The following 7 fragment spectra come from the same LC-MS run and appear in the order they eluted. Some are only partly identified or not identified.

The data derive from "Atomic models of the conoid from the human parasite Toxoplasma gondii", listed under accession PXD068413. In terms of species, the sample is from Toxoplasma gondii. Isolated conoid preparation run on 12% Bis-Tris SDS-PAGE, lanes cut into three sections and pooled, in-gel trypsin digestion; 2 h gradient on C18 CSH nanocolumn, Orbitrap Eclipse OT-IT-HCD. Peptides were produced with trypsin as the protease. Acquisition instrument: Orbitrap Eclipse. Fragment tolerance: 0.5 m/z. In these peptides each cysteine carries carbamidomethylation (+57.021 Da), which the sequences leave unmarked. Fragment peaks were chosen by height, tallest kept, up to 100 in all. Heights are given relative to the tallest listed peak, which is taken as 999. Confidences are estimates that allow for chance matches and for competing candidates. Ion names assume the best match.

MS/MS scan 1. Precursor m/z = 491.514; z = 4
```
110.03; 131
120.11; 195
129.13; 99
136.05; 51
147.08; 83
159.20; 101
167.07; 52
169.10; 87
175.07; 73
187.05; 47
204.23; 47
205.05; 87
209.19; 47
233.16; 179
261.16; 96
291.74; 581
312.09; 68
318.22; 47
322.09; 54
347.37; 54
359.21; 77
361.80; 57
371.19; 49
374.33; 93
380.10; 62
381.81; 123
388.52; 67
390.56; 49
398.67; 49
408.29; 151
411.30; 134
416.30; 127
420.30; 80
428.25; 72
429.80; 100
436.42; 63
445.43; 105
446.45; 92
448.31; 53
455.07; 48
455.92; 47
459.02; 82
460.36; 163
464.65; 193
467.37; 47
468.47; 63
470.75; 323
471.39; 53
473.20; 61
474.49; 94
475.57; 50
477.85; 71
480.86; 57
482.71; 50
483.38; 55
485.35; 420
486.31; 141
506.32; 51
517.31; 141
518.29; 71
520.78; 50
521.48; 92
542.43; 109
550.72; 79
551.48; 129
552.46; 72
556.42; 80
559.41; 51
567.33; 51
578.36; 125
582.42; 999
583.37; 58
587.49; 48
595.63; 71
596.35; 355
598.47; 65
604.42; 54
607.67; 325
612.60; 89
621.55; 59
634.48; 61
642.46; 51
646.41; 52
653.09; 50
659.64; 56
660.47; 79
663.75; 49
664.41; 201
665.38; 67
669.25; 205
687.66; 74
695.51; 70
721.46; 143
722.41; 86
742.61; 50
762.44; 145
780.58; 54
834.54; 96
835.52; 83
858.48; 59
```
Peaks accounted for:
175.07,y1
359.21,y3
460.36,y4 or b8^2
551.48,y10^2
607.67,y5 or y11-NH3^2
Best candidate: YELLDVEGRLAPM(ox)TAIR [high, 90%]
Calculated mass: 1962.0244 Da
Backbone bonds with an ion: 3 of 16
Residues the ladder does not order: Y1-E7, G8-T14, A15-I16

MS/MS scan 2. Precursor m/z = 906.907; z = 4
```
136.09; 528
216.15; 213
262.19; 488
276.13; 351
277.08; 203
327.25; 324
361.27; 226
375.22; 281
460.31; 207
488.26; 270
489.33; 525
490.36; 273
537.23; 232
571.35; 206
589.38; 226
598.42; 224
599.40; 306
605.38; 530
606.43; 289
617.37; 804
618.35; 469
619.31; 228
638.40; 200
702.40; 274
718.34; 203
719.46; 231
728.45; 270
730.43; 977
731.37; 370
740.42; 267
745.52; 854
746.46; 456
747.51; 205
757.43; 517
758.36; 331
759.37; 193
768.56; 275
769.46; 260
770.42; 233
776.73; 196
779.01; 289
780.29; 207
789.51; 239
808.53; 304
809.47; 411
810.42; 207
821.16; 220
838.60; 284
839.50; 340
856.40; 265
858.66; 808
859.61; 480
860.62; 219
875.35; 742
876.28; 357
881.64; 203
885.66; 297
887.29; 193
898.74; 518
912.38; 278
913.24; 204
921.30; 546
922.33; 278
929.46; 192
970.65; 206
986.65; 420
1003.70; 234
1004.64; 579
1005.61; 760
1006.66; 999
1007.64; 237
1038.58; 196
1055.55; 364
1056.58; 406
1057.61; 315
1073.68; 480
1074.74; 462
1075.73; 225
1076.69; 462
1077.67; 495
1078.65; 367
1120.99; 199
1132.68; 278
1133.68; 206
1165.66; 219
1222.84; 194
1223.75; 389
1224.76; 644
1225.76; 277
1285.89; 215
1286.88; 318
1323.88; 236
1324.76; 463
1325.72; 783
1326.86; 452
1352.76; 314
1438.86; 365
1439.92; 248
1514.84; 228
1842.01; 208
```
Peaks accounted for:
136.09,Y immonium
262.19,y2
276.13,b3
361.27,y3
489.33,y4
617.37,y5
728.45,y6-NH3
740.42,b7-NH3
745.52,y6
746.46,y6 iso1
757.43,b7
758.36,b7 iso1
856.40,b8
858.66,y7
859.61,y7 iso1
921.30,y15^2
986.65,y8
1038.58,b10-NH3
1055.55,b10
1073.68,y9
1285.89,y22^2
1514.84,y12
Best candidate: MGSM(ox)GNYVAQPEGGM(ox)EIPTQYDYSQLQQQVSR [moderate, 75%]; else M(ox)GSMGNYVAQPEGGM(ox)EIPTQYDYSQLQQQVSR [very low, 15%]
The doubt is over which residue is modified.

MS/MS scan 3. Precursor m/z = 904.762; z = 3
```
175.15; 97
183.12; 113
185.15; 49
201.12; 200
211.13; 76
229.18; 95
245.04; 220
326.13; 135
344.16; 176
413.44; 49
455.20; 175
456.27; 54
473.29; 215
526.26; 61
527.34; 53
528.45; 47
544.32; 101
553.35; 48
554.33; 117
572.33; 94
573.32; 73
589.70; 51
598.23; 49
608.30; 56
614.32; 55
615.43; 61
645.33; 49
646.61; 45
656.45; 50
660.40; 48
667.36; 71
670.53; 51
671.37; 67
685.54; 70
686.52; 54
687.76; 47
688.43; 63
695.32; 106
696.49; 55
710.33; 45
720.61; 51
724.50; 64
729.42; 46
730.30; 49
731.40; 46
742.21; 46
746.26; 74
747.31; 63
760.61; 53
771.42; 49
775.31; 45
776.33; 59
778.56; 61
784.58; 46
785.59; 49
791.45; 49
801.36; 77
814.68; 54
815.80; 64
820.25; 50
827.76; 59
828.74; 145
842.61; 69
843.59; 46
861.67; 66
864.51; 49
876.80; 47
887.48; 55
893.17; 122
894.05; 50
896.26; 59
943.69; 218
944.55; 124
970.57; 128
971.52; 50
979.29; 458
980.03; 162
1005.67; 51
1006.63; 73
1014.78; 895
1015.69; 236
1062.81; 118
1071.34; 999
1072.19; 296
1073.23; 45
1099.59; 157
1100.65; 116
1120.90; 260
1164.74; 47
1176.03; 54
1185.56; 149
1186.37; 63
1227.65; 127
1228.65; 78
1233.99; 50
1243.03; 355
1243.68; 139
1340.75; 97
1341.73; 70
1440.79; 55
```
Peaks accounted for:
175.15,y1
201.12,a2
229.18,b2
326.13,b3-H2O
344.16,b3
455.20,b4-H2O
456.27,b4-H2O iso1
473.29,b4
544.32,a5
554.33,b5-H2O
572.33,b5
608.30,y5
685.54,b6
695.32,y6
696.49,y6 iso1
720.61,y12^2
828.74,y14^2
893.17,y15^2
943.69,y16^2
970.57,y8
971.52,y8 iso1
979.29,y17^2
1014.78,y18^2
1071.34,y19^2
1099.59,y9
1100.65,y9 iso1
1120.90,y20^2
1185.56,y21^2
1227.65,y10
1228.65,y10 iso1
1243.03,y22^2
1340.75,y11
1341.73,y11 iso1
Best candidate: EVDEVIAATESEVLKEQFSCTGDR [very high, 99%]
Calculated mass: 2711.2596 Da
Backbone bonds with an ion: 17 of 23
Residues the ladder does not order: E1-V2, S11-E12, Q17-F18, C20-D23

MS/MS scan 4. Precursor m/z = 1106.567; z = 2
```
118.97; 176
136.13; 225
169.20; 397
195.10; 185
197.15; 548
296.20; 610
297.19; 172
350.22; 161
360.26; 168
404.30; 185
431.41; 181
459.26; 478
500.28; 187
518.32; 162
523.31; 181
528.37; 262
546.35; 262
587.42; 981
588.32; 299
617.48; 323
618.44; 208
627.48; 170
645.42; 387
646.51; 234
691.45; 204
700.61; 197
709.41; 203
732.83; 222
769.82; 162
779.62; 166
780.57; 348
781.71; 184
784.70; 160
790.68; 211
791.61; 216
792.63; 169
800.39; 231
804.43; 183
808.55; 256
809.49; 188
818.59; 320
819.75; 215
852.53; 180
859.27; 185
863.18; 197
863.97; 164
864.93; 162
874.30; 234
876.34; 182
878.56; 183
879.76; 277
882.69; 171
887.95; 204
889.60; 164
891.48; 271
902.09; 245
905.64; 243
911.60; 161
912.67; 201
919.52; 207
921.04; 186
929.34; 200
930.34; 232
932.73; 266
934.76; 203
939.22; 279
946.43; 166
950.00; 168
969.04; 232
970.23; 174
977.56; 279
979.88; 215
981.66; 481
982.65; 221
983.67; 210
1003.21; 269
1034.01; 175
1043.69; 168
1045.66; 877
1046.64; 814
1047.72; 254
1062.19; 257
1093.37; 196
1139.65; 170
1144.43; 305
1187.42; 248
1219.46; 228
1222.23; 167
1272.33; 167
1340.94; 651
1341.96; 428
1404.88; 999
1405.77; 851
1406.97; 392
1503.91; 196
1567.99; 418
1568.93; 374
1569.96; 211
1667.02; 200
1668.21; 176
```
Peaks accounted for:
136.13,Y immonium
169.20,b2-H2O
350.22,b3
360.26,y3-NH3
518.32,a5
528.37,b5-H2O
546.35,b5
587.42,y5
588.32,y5 iso1
627.48,b6-H2O
645.42,b6
700.61,y6
784.70,y13^2
808.55,b7
905.64,b8
1045.66,y9
1139.65,a10
1404.88,y12
1405.77,y12 iso1
1567.99,y13
1568.93,y13 iso1
1667.02,y14
1668.21,y14 iso1
Best candidate: EGYPVVYPYVPM(ox)TLPIETK [very high, 99%]
Calculated mass: 2211.1173 Da
Backbone bonds with an ion: 8 of 18
Residues the ladder does not order: E1-Y3, P4-V5, Y9-V10, P11-T13, P15-K19

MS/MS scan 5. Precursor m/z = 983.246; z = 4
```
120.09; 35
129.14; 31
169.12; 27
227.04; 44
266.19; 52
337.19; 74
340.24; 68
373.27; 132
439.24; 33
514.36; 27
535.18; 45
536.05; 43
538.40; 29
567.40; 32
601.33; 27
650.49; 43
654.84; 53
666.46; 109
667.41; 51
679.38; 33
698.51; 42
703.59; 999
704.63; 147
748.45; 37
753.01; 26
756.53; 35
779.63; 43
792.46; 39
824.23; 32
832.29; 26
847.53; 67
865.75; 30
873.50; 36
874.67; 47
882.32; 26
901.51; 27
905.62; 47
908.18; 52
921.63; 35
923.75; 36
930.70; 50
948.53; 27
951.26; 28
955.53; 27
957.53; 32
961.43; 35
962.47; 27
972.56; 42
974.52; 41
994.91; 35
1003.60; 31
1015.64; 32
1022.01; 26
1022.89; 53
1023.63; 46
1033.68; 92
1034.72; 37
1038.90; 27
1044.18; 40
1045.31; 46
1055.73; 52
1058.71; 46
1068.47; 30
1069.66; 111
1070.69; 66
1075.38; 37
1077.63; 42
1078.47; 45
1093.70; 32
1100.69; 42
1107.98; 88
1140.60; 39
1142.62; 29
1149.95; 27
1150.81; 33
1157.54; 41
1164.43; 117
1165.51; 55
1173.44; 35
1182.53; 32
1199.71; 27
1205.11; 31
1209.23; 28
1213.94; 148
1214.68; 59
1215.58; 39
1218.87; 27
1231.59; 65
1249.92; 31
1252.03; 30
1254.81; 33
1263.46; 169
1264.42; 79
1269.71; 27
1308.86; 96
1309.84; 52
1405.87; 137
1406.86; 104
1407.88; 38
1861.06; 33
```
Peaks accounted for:
373.27,y3
514.36,b5
601.33,b6
703.59,y14^2
748.45,b7
756.53,y7
847.53,b8
923.75,y18^2
948.53,b9
972.56,y9
1069.66,y10
1070.69,y10 iso1
1107.98,b20^2
1164.43,b21^2
1213.94,b22^2
1263.46,b23^2
1269.71,b12
1308.86,y13
1309.84,y13 iso1
1405.87,y14
1406.86,y14 iso1
Best candidate: GTM(ox)AHSFVTSFSSFDQLKPELVVPPAAPTDAALQPEK [very high, 99%]
Calculated mass: 3928.9557 Da
Backbone bonds with an ion: 16 of 36
Residues the ladder does not order: G1-H5, S10-S12, S13-P19, P25-A27, T29-D30, A31-Q34, P35-K37

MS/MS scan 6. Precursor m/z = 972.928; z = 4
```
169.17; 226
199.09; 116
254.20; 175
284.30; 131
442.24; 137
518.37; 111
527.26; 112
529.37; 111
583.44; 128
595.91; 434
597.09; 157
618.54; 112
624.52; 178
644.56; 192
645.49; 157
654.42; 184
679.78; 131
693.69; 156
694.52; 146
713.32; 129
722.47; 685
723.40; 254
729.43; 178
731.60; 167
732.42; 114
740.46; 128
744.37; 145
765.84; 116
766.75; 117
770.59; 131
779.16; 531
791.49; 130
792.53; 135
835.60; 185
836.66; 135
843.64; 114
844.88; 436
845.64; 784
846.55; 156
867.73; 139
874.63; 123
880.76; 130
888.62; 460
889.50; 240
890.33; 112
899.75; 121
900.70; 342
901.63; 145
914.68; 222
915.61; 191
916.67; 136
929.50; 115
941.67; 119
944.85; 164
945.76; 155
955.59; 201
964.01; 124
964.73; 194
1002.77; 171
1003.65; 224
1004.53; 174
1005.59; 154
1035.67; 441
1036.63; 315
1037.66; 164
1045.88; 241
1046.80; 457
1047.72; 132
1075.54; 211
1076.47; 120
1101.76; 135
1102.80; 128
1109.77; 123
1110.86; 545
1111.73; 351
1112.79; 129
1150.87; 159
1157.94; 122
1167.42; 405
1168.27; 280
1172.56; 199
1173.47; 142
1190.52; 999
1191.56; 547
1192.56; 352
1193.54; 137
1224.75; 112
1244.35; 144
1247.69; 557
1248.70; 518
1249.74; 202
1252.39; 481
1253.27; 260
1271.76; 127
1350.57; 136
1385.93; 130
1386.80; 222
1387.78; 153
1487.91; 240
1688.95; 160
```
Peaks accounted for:
518.37,y9^2
527.26,b5
583.44,y5
595.91,b11^2
624.52,y11^2
644.56,b12^2
654.42,y6
722.47,b14^2
729.43,b7
779.16,b15^2
791.49,y7
844.88,y15^2
888.62,y16^2
900.70,y25^3
1002.77,y18^2
1035.67,y9
1036.63,y9 iso1
1075.54,b10
1076.47,b10 iso1
1110.86,y20^2
1167.42,y21^2 or y32^3
1172.56,b11-H2O
1173.47,b11-H2O iso1
1190.52,b11
1191.56,b11 iso1
1247.69,y11
1248.70,y11 iso1
1252.39,y23^2
1350.57,y25^2
1386.80,b13
1387.78,b13 iso1
1688.95,y15
Best candidate: TCGAHSDCDADPVGLLESDLSPESQPDPFHAGMTFK [very high, 99%]
Calculated mass: 3887.6713 Da
Backbone bonds with an ion: 17 of 35
Residues the ladder does not order: T1-H5, S6-D7, C8-A10, E17-S18, D19-L20, P22-Q25, P26-D27, P28-F29, G32-K36

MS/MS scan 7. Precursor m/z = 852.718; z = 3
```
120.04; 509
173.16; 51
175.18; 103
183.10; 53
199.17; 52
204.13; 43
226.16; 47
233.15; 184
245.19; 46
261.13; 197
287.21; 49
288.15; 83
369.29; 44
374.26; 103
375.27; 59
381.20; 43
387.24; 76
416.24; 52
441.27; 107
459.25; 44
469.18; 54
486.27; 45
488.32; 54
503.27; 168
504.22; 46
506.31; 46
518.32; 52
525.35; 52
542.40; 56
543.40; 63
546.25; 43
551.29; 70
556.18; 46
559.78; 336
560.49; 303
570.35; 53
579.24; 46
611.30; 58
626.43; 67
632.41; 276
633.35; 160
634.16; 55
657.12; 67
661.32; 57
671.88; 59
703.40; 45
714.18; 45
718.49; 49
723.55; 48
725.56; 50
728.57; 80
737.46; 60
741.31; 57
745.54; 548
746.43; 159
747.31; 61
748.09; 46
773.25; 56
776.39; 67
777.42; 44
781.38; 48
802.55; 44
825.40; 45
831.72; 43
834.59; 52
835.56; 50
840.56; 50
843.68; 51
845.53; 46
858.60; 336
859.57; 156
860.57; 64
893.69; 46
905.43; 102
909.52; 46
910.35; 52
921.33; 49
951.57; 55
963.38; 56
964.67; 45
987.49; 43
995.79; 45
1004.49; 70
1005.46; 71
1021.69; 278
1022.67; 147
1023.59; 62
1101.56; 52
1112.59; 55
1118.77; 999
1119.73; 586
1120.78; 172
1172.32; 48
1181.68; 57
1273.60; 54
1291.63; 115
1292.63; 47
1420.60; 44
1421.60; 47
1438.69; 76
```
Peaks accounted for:
120.04,F immonium
175.18,y1
287.21,b3
288.15,y2
416.24,b4
503.27,b5
504.22,b5 iso1
560.49,b11^2
632.41,y5
661.32,b7
728.57,y6-NH3
745.54,y6
746.43,y6 iso1
776.39,b8
840.56,y7-H2O
858.60,y7
859.57,y7 iso1
905.43,b9
987.49,b10-NH3
1004.49,b10
1021.69,y8
1022.67,y8 iso1
1118.77,y9
1119.73,y9 iso1
1273.60,b13-H2O
1291.63,b13
1292.63,b13 iso1
1420.60,b14-H2O
1438.69,b14
Best candidate: NGDESSADEVDDGFPYLLEQSIR [very high, 99%]
Calculated mass: 2555.1300 Da
Backbone bonds with an ion: 16 of 22
Residues the ladder does not order: N1-D3, S6-A7, D12-G13, E19-S21